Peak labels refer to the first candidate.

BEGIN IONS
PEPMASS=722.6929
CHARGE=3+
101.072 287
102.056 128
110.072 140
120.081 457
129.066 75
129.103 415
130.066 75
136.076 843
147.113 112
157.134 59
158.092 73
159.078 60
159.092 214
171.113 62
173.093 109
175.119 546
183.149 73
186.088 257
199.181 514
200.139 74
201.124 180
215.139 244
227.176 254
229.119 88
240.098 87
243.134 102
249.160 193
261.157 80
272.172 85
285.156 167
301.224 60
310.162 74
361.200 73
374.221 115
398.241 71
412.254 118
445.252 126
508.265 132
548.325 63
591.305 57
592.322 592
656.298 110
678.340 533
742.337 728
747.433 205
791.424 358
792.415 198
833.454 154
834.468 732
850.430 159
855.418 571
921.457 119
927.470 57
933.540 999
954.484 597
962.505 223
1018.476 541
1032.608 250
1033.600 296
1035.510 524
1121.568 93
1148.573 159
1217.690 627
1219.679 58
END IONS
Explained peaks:
y1 +R 175.119
y2 +W 361.200
y3 +F 508.265
y5 +SM[+15.9949] 742.337
y6 +L 855.418
y7 +Y 1018.476
b2++ +KW 158.092
b7 850.430
b8 +A 921.457
b9 +N 1035.510
b10 +L 1148.573
y4-CH4SO 591.305
y6-CH4SO 791.424
y7-CH4SO 954.484
y11-H2O++ 678.340
immonium F 120.081
immonium Y 136.076
immonium W 159.092
Best hit: KWFSPFGANLYLSM[+15.9949]FWR, 99%
Chemical formula: C107H144N24O23S | Error: +0.5 ppm

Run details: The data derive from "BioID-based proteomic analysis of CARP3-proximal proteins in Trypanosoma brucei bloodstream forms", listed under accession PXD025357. The biological source of the sample is Trypanosoma brucei. The digest was prepared with trypsin. Instrument for these spectra: Q Exactive. Where isotope peaks gave a fragment's charge, it was converted to its singly charged m/z.